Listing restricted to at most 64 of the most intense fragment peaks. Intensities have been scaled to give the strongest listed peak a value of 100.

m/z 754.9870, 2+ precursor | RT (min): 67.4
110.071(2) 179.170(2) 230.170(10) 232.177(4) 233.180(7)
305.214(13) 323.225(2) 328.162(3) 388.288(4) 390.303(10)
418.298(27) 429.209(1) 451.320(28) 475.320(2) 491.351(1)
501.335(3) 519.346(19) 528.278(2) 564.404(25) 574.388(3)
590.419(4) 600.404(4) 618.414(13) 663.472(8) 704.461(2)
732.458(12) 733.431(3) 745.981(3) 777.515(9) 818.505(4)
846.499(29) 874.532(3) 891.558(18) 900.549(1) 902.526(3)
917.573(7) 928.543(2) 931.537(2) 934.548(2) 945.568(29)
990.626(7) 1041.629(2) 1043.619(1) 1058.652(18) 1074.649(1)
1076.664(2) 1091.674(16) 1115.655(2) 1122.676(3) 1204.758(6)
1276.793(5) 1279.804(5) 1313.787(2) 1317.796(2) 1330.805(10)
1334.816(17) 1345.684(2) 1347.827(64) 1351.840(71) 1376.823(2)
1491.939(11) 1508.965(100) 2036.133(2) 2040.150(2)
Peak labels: {"451.320": "y1 +K[TMTpro]", "564.404": "y2 +L", "663.472": "y3 +V", "777.515": "y4 +N", "891.558": "y5 +N", "990.626": "y6 +V", "1091.674": "y7 +T", "418.298": "b1 +[TMTpro]-L", "519.346": "b2 +T", "618.414": "b3 +V", "732.458": "b4 +N", "846.499": "b5 +N", "945.568": "b6 +V", "1058.652": "b7 +L", "874.532": "y5-NH3", "1074.649": "y7-NH3", "501.335": "b2-H2O", "600.404": "b3-H2O", "928.543": "b6-NH3", "1041.629": "b7-NH3", "390.303": "a1", "491.351": "a2", "590.419": "a3", "704.461": "a4", "818.505": "a5", "917.573": "a6", "745.981": "precursor-H2O++", "1508.965": "precursor", "328.162": "internal VNN", "429.209": "internal TVNN", "305.214": "cleaved tag"}
Interpretation: [TMTpro]-LTVNNVLK[TMTpro] (99%)
Formula: C56[13C]14H123N13[15N]4O18 | Monoisotopic mass: 1507.9583 Da | Error: +0.8 ppm | Intensity explained: 62% | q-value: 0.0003 | Measured neutral mass: 1507.959 Da

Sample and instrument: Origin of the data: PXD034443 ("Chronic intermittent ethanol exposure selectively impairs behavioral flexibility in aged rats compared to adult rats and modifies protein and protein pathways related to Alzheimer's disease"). Organism of origin: Rattus norvegicus. Experimental condition: material: hippocampus; time: aged (70 weeks old at start); tmt mix: ethanol gavage and water gavage rats; fraction: 18. Enzyme: trypsin. The mass spectrometer used for acquisition was Q Exactive HF.